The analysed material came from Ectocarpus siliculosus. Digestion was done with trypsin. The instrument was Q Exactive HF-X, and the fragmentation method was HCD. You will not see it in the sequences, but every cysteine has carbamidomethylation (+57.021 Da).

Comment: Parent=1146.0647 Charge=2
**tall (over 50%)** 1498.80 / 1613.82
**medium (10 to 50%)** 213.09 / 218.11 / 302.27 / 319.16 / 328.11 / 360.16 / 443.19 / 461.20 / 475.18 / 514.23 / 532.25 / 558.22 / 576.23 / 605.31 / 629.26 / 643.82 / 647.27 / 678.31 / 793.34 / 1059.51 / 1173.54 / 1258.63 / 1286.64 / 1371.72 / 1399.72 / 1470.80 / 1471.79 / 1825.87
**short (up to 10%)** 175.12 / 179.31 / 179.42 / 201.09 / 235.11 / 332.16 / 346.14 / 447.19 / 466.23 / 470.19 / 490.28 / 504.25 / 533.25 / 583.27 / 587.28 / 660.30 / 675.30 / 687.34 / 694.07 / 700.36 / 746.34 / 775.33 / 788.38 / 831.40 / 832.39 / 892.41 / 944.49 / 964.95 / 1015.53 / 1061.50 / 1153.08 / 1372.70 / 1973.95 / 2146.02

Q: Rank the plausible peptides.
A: AYVRDPELDNLLVDPDFTAQ [0.99]

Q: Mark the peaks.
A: y2 (218.11); y3 (319.16); y4 (466.23); y6 (678.31); y7 (793.34); y8 (892.41); b2 (235.11); b4 (490.28); b5 (605.31); b7 (831.40); b8 (944.49); b9 (1059.51); b10 (1173.54); b10 2+ (587.28); b11 (1286.64); b11 2+ (643.82); b12 (1399.72); b12 2+ (700.36); b13 (1498.80); b14 (1613.82); y2-NH3 (201.09); y6-H2O (660.30); y7-H2O (775.33); a13 (1470.80); int(DP) (213.09); int(DPD) (328.11); int(PDF) (360.16); int(PDFT) (461.20); int(DPDF) (475.18)

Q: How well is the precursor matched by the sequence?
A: Against the calculated m/z of 1146.0631, the error is +1.4 ppm.

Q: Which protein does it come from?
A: 6-phosphogluconate dehydrogenase, decarboxylating (Esi_0159_0020, D7FLC9), residues 389 to 408.